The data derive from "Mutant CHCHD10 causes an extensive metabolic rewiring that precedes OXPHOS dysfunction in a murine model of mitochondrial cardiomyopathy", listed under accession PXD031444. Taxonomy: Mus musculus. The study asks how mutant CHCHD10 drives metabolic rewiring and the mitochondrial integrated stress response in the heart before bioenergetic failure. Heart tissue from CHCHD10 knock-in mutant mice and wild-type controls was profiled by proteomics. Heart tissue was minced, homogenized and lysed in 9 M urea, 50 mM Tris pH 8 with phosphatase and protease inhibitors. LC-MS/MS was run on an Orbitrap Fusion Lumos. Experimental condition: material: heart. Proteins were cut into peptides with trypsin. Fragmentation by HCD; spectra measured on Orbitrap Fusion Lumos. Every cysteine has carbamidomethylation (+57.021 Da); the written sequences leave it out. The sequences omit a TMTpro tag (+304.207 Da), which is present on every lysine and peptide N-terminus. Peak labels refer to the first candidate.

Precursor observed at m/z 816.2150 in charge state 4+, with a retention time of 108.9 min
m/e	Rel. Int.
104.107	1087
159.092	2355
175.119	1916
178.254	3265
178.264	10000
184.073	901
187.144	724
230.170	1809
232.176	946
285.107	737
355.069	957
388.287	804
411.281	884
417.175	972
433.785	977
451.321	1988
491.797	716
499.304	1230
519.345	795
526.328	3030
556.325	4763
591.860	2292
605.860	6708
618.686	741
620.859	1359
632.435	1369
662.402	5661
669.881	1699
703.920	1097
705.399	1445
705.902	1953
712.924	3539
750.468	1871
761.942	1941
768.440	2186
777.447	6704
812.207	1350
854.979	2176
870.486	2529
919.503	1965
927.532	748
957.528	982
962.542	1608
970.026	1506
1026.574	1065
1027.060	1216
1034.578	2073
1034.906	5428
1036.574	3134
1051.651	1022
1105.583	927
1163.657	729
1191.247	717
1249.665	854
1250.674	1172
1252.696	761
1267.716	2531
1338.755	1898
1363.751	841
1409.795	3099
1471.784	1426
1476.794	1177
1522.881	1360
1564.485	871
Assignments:
mz,ion
175.119,y1 +R
411.281,y4++ +LTK
1051.651,y6 +TE
526.328,y6++
1267.716,y8 +TD
1338.755,y9 +A
669.881,y9++
1409.795,y10 +A
705.399,y10++
1522.881,y11 +L
761.942,y11++
854.979,y12++ +W
919.503,y13++ +E
970.026,y14++ +T
1026.574,y15++ +L
433.785,b2++ +KE
499.304,b3++ +M
556.325,b4++ +N
605.860,b5++ +V
662.402,b6++ +L
712.924,b7++ +T
777.447,b8++ +E
870.486,b9++ +W
962.542,b11++ +LA
703.920,b7-H2O++
768.440,b8-H2O++
417.175,int TEW
159.092,imm(W)
705.902,y10++ isotope
Proposed peptide: KEMNVLTEWLAATDTELTKR
Certainty: confident, 99%
PTMs: only the fixed ones | Error: +1.5 ppm | Matched intensity: 55% | Bonds covered: 14 of 19 | Protein's organism: Mus musculus | Neutral mass: 3260.831 Da | Stretches of unproven order: K1-E2, T13-D14, T15-E16, L17-K19